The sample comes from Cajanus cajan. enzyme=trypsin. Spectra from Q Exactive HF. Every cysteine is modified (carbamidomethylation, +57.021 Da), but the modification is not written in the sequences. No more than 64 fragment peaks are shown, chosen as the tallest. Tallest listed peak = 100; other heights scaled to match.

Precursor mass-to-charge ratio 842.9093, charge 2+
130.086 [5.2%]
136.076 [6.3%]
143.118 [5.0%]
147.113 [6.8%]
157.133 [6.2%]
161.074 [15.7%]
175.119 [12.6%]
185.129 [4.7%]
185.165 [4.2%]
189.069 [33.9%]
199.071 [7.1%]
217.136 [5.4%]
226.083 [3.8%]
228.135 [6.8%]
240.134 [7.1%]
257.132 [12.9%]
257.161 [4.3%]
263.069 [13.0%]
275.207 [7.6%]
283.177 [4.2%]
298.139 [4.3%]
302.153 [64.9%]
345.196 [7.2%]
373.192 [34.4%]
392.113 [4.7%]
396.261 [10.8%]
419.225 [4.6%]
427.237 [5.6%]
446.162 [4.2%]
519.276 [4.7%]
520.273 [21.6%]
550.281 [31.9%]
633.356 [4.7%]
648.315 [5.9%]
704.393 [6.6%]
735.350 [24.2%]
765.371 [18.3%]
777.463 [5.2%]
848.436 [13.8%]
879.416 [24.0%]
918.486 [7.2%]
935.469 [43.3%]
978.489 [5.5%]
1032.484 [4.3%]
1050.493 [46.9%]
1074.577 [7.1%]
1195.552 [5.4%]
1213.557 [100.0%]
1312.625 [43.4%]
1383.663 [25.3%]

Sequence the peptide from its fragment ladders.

The 2+ precursor ion, m/z 842.9093, has neutral mass 1683.804 Da.

y-ion ladder, read starting at the C-terminus, from H2O plus a proton (19.018):
y1 147.113: +128.095 = K
y2 275.207: +128.094 = K
y4 519.276: +244.069 = a gap consistent with D + E, or M(+15.99) + P
y5 648.315: +129.039 = E
y6 735.350: +87.035 = S
y7 848.436: +113.086 = L/I
y8 935.469: +87.033 = S
y9 1050.493: +115.024 = perhaps D
y10 1213.557: +163.064 = Y
y11 1312.625: +99.068 = V
y12 1383.663: +71.038 = A
From the final y ion to the whole peptide (MH+): 301.15 = an open gap

Stepping through the b ions from the N-terminus, beginning from a proton (1.007):
b2 189.069: +188.062 = a gap consistent with G + M, or S + T
b3 302.153: +113.084 = L/I
b4 373.192: +71.039 = A

These steps get as far as [gap 188.062]LAVY[gap 115.024]SLSE[gap 244.069]KK, leaving the gaps open. Each L may be isoleucine.

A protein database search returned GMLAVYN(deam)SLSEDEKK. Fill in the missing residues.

Gap 188.062 -> GM (188.062)
Gap 115.024 -> N(deam) (115.027)
Gap 244.069 -> DE (244.070)
Whole peptide: calculated 1683.803 Da, measured 1683.804.

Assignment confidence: confident, 99%
Fragment matches: 130.086 is y1-NH3+, 136.076 is immonium Y, 147.113 is y1+, 157.133 is internal-LA-CO, 161.074 is a2+, 185.129 is internal-LA, 189.069 is b2+, 275.207 is y2+, 302.153 is b3+, 345.196 is a4+, 373.192 is b4+, 519.276 is y4+, 648.315 is y5+, 735.350 is y6+, 848.436 is y7+, 935.469 is y8+, 1032.484 is y9-H2O+, 1050.493 is y9+, 1195.552 is y10-H2O+, 1213.557 is y10+, 1312.625 is y11+, 1383.663 is y12+